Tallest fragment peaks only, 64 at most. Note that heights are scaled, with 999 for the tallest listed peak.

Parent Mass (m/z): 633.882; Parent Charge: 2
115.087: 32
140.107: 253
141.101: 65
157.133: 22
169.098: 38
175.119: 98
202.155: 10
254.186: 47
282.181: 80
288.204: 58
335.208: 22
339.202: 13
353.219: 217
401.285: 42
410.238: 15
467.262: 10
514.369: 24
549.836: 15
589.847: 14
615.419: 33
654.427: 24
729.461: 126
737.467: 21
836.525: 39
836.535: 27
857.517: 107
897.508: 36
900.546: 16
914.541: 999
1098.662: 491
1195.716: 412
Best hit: APK[Propionyl]GQNTLILR (90%)
Chemical formula: C56H99N17O16; Bond coverage: 10 of 10; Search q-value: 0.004; Source protein: Large ribosomal subunit protein eL18B (RPL18B, P0CX50); Protein's organism: Saccharomyces cerevisiae; Measured neutral mass: 1265.749 Da
Explained peaks:
| m/z | ion |
|---|---|
| 175.119 | y1 |
| 288.204 | y2 |
| 401.285 | y3 |
| 514.369 | y4 |
| 615.419 | y5 |
| 729.461 | y6 |
| 857.517 | y7 |
| 914.541 | y8 |
| 1098.662 | y9 |
| 549.836 | y9²⁺ |
| 1195.716 | y10 |
| 169.098 | b2 |
| 353.219 | b3 |
| 410.238 | b4 |
| 897.508 | y8-NH3 |
| 589.847 | y10-NH3²⁺ |
| 335.208 | b3-H2O |
| 141.101 | a2 |
| 254.186 | PK[Propionyl]-CO internal |
| 282.181 | PK[Propionyl] internal |
| 339.202 | PK[Propionyl]G internal |
| 467.262 | PK[Propionyl]GQ internal |

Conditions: Organism(s): Saccharomyces cerevisiae. The sample was digested using trypsin. Instrument: Q Exactive HF.